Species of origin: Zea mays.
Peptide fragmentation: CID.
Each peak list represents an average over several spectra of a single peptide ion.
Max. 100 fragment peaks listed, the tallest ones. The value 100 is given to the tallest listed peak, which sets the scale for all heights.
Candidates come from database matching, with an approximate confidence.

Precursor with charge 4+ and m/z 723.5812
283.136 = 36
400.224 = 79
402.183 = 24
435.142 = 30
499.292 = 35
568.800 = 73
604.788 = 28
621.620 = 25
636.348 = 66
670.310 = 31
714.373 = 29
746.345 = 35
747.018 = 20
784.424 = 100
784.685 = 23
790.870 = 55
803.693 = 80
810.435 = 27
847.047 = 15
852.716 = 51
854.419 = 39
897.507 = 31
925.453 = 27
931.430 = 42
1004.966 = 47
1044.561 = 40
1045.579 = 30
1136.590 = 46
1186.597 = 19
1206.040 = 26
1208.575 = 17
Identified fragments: y3 at 400.22, y4 at 499.29, y5 at 636.35, y7 at 854.42, y8 at 925.45, y11 at 1208.58, y11^2 at 604.79, y14^2 at 790.87, y17^2 at 931.43, y18^2 at 1004.97, y18^3 at 670.31, y20^3 at 746.35, y21^3 at 784.69, y22^3 at 803.69, y23^3 at 852.72, int. FGDD at 435.14
Rank 1: FGMFGDDIFGSHPQFPGEASMHVPQR
Match confidence: confident, 99%
Formula: C130H183N35O37S2
Calculated mass: 2890.2956 Da